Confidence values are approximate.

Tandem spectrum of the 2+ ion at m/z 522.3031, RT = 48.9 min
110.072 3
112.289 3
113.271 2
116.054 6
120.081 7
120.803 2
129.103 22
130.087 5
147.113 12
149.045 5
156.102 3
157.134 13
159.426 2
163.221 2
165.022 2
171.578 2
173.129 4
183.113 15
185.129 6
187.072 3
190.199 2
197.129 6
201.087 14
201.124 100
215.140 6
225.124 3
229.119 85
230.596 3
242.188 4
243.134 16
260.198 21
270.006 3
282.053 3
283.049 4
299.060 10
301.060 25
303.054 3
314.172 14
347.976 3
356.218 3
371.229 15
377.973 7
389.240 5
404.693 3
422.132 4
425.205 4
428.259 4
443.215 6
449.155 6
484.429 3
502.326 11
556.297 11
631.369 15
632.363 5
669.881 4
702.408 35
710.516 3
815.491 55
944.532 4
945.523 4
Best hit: VELAELELK, probability 0.99
Elemental formula: C47H82N10O16
Monoisotopic mass: 1042.5910 Da
Precursor error: +0.6 ppm
Share of listed intensity explained: 72%
Bonds covered: 8 of 8
Organism: Homo sapiens
Precursor neutral mass: 1042.592 Da
Residues whose order the peaks leave open: none
Peak assignments: 129.103 [y1-H2O], 130.087 [y1-NH3], 147.113 [y1], 157.134 [internal LA-CO], 185.129 [internal LA], 201.087 [internal AE], 201.124 [a2], 215.140 [internal EL-CO], 225.124 [internal EL-H2O], 229.119 [b2], 242.188 [y2-H2O], 243.134 [internal EL], 260.198 [y2], 314.172 [internal ELA], 356.218 [internal LEL], 371.229 [y3-H2O], 389.240 [y3], 443.215 [internal ELAE], 502.326 [y4], 631.369 [y5], 702.408 [y6], 815.491 [y7], 944.532 [y8]

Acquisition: This sample is of Homo sapiens origin. The method of fragmentation was HCD.